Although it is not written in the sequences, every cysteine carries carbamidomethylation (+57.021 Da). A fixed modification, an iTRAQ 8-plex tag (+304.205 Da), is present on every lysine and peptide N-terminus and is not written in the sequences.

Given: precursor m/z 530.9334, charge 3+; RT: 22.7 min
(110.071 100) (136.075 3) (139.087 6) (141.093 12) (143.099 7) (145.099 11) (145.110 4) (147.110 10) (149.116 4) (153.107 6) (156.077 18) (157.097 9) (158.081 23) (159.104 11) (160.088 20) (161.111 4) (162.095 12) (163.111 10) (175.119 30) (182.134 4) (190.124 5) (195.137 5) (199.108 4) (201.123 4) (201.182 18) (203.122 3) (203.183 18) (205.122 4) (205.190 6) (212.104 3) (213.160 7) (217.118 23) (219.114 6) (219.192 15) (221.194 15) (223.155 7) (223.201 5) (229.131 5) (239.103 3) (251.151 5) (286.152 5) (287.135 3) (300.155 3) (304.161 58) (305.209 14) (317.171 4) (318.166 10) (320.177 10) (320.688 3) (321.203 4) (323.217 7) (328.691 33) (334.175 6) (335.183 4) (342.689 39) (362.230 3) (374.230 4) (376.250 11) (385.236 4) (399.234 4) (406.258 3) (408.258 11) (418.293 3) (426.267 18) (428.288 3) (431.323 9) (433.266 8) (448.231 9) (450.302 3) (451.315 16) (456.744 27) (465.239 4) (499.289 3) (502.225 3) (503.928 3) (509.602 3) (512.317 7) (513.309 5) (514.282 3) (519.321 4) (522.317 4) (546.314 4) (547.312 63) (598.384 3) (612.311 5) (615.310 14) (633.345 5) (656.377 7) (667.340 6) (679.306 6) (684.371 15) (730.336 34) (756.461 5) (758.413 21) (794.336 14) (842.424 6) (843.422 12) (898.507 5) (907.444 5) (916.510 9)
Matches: {"AGNHIDIM(+15.99)N(+0.98)ER": 0.99}
Modifications: oxidation on M8 and deamidation on N9; Matched intensity: 44%; Cleavages seen: 8 of 10; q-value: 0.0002
Interpreted peaks:
mz,ion
175.119,y1
304.161,y2
679.306,y5
794.336,y6
376.250,b1
433.266,b2
547.312,b3
684.371,b4
342.689,b4(2+)
399.234,b5(2+)
456.744,b6(2+)
286.152,y2-H2O
287.135,y2-NH3
502.225,y4-CH4SO
615.310,y5-CH4SO
730.336,y6-CH4SO
843.422,y7-CH4SO
667.340,b4-NH3
334.175,b4-NH3(2+)
448.231,b6-NH3(2+)
519.321,a3
656.377,a4
509.602,p-CH4SO(3+)
110.071,immonium H

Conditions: Sample origin: Penaeus vannamei. Conditions of this sample: material: hepatopancreas; treatment: white spot syndrome virus infection; time: 12 h post infection. Peptides were generated by digestion with trypsin. The spectra were recorded on Q Exactive HF.